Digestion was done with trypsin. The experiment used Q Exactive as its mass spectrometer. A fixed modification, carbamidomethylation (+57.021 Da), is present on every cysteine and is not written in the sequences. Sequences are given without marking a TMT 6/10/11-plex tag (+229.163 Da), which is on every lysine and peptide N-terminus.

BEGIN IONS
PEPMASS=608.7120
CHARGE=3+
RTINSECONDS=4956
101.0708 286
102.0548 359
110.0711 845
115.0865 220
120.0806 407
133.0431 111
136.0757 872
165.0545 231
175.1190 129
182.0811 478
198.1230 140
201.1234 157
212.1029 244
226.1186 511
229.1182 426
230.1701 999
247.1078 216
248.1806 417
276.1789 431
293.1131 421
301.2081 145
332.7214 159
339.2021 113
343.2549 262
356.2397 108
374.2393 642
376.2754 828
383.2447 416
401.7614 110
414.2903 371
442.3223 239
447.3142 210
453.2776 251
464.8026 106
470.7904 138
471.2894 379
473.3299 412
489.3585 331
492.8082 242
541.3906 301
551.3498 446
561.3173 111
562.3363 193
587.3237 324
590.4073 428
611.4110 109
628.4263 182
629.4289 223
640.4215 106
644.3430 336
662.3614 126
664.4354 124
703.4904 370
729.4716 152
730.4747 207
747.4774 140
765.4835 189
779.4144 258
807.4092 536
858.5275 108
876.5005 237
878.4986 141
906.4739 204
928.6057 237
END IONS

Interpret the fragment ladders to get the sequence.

The precursor ion (m/z 608.7120, charge 3+) has a neutral mass of 1823.114 Da.

The y ions, taken from the C-terminus, build up from water plus a proton (19.018):
y1 376.2754: +357.2576 = K(+229.16)
y2 489.3585: +113.0831 = L/I
y3 590.4073: +101.0488 = T
y4 703.4904: +113.0831 = L/I
y6 928.6057: +225.1153 = a gap that fits P + Q (order open)
What is left from the last y ion to MH+: 895.52 = residues left unassigned

For the b series, read from the N-terminus and start from a proton (1.007):
b1 301.2081: +300.2008 = A with the terminal +229.16
b2 414.2903: +113.0822 = L/I
b3 551.3498: +137.0595 = H
b4 664.4354: +113.0856 = L/I
b5 765.4835: +101.0481 = T

Joining the ladders at b 765.4835 and y 928.6057: 131.04 = M

Together the steps give ALHLTM[225.1153 Da]LTLK, with each open stretch written as its mass. L stands for leucine or isoleucine, which have the same mass.

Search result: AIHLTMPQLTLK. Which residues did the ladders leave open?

- PQ: calculated 225.111, observed 225.1153
The whole peptide comes to 1823.111 Da, against 1823.114 measured.

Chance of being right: 0.99
Peak identities:
230.1701 → whole tag
110.0711 → immonium H
376.2754 → y1
374.2393 → b5-H2O++
551.3498 → b3
276.1789 → b3++
590.4073 → y3
383.2447 → b5++
414.2903 → b2
703.4904 → y4
489.3585 → y2
101.0708 → immonium Q
928.6057 → y6
765.4835 → b5
332.7214 → b4++
301.2081 → b1
747.4774 → b5-H2O
664.4354 → b4
339.2021 → int. PQL
561.3173 → b8++
464.8026 → y6++